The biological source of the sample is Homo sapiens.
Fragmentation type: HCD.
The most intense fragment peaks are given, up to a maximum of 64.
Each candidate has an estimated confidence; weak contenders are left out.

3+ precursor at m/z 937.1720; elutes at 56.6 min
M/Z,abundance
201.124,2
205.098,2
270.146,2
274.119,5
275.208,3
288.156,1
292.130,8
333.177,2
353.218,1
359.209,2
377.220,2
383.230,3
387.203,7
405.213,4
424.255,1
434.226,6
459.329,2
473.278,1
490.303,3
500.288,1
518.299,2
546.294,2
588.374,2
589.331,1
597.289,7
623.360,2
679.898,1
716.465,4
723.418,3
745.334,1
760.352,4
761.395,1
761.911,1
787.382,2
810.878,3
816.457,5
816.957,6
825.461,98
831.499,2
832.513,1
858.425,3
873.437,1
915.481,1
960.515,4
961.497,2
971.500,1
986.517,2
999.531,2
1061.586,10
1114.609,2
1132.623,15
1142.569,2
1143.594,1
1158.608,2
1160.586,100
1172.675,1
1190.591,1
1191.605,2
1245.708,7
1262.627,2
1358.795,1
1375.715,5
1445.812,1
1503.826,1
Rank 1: RPEYSASQLKGFSLLATEDKEALKK (90%)
Chemical formula: C125H205N33O40 | Backbone bonds with an ion: 11 of 24 | Protein match: Poly [ADP-ribose] polymerase 1 (PARP1, P09874) | Observed mass: 2808.494 Da
What each peak is: internal-SL = 201.124; internal-GF = 205.098; internal-GFS-H2O = 274.119; y2 = 275.208; internal-GFS = 292.130; internal-GFSL = 405.213; y4 = 459.329; y5 = 588.374; y11++ = 623.360; y12++ = 679.898; y6 = 716.465; y13++ = 723.418; y15-H2O++ = 816.457; y15-H2O++ isotope = 816.957; y15++ = 825.461; y7 = 831.499; y9 = 1061.586; y10-H2O = 1114.609; y10 = 1132.623; b10-NH3 = 1143.594; y11 = 1245.708; y12 = 1358.795; y13 = 1445.812